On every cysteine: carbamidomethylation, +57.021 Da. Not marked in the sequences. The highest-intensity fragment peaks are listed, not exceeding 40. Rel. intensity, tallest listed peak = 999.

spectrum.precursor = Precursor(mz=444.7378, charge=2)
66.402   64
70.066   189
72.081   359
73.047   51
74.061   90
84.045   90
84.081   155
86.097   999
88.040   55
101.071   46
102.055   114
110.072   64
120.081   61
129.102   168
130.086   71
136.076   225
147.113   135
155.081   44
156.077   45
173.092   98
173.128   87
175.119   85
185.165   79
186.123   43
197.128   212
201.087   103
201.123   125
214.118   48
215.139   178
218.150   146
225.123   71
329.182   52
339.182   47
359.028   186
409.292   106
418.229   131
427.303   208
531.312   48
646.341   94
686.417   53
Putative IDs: {"ELDLAEAK": "99%"}
Formula: C38H65N9O15 | Calculated monoisotopic mass: 887.4600 Da | Cleavages seen: 5 of 7 | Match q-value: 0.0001 | Protein: cysteine--tRNA ligase (GL50803_005867, E2RTX1) | Location: 554-561 | Precursor neutral mass: 887.461 Da | Order taken from the database: E1-L2, A5-E6
Peaks accounted for:
66.402   64 ?
70.066   189 ?
72.081   359 ?
73.047   51 ?
74.061   90 ?
84.045   90 Imm-E-H2O
84.081   155 Imm-K-NH3
86.097   999 Imm-L/I
88.040   55 Imm-D
101.071   46 ?
102.055   114 a1
110.072   64 ?
120.081   61 ?
129.102   168 y1-H2O
130.086   71 y1-NH3
136.076   225 ?
147.113   135 y1
155.081   44 ?
156.077   45 ?
173.092   98 int(AE-CO)
173.128   87 ?
175.119   85 ?
185.165   79 ?
186.123   43 ?
197.128   212 ?
201.087   103 int(AE)
201.123   125 y2-NH3
214.118   48 ?
215.139   178 a2
218.150   146 y2
225.123   71 b2-H2O
329.182   52 y3-H2O
339.182   47 ?
359.028   186 ?
409.292   106 ?
418.229   131 y4
427.303   208 ?
531.312   48 y5
646.341   94 y6
686.417   53 ?

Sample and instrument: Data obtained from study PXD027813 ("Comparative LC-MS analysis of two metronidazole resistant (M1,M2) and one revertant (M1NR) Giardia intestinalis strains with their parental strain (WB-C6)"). This sample is of Giardia lamblia ATCC 50803 origin. Recorded for this sample: material: trophozoite cells; medium: TYI-S-33; strain: WB-C6; genotype: parental, metronidazole sensitive. Enzyme: trypsin. Acquisition details: instrument Q Exactive Plus, fragmentation HCD.